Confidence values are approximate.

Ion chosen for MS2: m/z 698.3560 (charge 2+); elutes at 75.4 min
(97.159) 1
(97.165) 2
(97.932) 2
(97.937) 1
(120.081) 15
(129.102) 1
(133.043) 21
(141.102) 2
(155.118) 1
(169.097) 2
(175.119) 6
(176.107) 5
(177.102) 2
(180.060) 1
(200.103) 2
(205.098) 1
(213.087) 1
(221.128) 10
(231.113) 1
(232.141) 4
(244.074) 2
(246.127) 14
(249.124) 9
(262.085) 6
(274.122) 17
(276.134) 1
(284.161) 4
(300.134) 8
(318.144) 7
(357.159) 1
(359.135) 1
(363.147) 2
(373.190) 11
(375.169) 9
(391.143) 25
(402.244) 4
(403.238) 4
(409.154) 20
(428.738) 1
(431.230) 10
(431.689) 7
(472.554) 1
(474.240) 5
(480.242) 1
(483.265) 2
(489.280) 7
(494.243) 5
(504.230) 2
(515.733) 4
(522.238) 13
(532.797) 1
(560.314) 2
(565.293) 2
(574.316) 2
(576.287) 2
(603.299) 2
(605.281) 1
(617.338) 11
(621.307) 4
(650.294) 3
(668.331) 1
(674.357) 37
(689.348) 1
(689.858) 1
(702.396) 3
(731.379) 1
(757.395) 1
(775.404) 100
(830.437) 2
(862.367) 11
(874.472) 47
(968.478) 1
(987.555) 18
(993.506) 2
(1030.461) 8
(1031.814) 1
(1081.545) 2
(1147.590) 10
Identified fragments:
- 175.119: y1
- 232.141: y2
- 402.244: y4
- 489.280: y5
- 560.314: y6
- 617.338: y7
- 674.357: y8
- 775.404: y9
- 874.472: y10
- 987.555: y11
- 1147.590: y12
- 249.124: b2
- 409.154: b3
- 522.238: b4
- 621.307: b5
- 757.395: y9-H2O
- 428.738: y10-H2O^2
- 565.293: y12-H2O^2
- 231.113: b2-H2O
- 391.143: b3-H2O
- 504.230: b4-H2O
- 603.299: b5-H2O
- 221.128: a2
- 494.243: a4
- 689.348: p-H2O^2
- 244.074: internal TC[Carbamidomethyl]-H2O
- 246.127: internal C[Carbamidomethyl]L-CO
- 262.085: internal TC[Carbamidomethyl]
- 274.122: internal C[Carbamidomethyl]L
- 357.159: internal TC[Carbamidomethyl]L-H2O
- 373.190: internal C[Carbamidomethyl]LV
- 375.169: internal TC[Carbamidomethyl]L
- 474.240: internal TC[Carbamidomethyl]LV
- 120.081: imm(F)
- 133.043: imm(C(cam))
Best candidate: FTC[Carbamidomethyl]LVTGGASGLGR
Match confidence: 0.99
Theoretical neutral mass: 1394.6976 Da
Mass error: -0.1 ppm
Explained intensity: 79%
Protein: 3-hydroxyacyl-CoA dehydrogenase type-2 (NEMVEDRAFT_v1g163220, A7RVM2)
Organism: Nematostella vectensis
Precursor neutral mass: 1394.697 Da
Order not shown by the fragments: F1-T2, G11-L12

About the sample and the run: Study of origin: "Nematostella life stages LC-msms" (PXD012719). Species sampled: Nematostella vectensis. The protein sample was treated with trypsin for digestion. MS2 spectra: HCD, acquired on Q Exactive.